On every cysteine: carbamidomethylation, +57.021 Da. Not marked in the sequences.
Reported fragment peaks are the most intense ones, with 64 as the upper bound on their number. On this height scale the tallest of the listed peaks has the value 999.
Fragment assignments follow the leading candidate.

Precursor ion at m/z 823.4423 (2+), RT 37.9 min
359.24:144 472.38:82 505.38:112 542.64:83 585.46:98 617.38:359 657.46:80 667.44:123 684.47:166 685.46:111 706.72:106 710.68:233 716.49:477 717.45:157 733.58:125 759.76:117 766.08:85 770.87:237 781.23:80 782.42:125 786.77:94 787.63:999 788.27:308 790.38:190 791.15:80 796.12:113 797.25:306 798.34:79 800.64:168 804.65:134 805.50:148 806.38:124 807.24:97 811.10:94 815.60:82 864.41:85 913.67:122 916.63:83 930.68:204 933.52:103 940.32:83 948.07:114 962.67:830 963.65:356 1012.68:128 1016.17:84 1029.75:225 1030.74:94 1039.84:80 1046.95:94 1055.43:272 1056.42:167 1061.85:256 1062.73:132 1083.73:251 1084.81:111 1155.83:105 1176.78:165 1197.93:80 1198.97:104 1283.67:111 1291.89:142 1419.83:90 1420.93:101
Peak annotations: 617.38 y5, 716.49 y6 +V, 815.60 y7 +V, 962.67 y8 +F, 1061.85 y9 +V, 1176.78 y10 +D, 1419.83 y12 +EN, 710.68 y12++, 585.46 b5, 684.47 b6 +V, 930.68 b8 +FV, 1029.75 b9 +V, 667.44 b6-NH3, 913.67 b8-NH3, 1012.68 b9-NH3, 717.45 y6 isotope, 963.65 y8 isotope, 1030.74 b9 isotope, 1062.73 y9 isotope
Peptide call: IIENDVFVVNDQIK
Confidence: high
Formula: C74H120N18O24
Monoisotopic mass: 1644.8723 Da
Mass error: -1.4 ppm
Backbone bonds with an ion: 7 of 13
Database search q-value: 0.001
Source protein: HAD ATPase, P-type, IC family protein (TS59_0997, A0AAE2EIK0)
Residues: 136-149
Order not fixed by the main ion series: E3-N4, N10-K14

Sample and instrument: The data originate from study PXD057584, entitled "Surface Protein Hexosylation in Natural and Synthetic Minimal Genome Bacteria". Species listed for the study: Mycoplasmoides genitalium G37 and Mycoplasma mycoides subsp. capri str. GM12. Sample details: strain: JCVI-Syn3A; material: membrane-enriched cell fraction; genotype: synthetic minimal genome; medium: SP4 medium with 3 mg/mL maltose; time: stationary phase; extract: trypsin/Lys-C digest, C18 cleanup. Digestion: trypsin. The data come from LTQ Orbitrap Velos Pro. Fragment masses are of low resolution, good to about 0.5 m/z.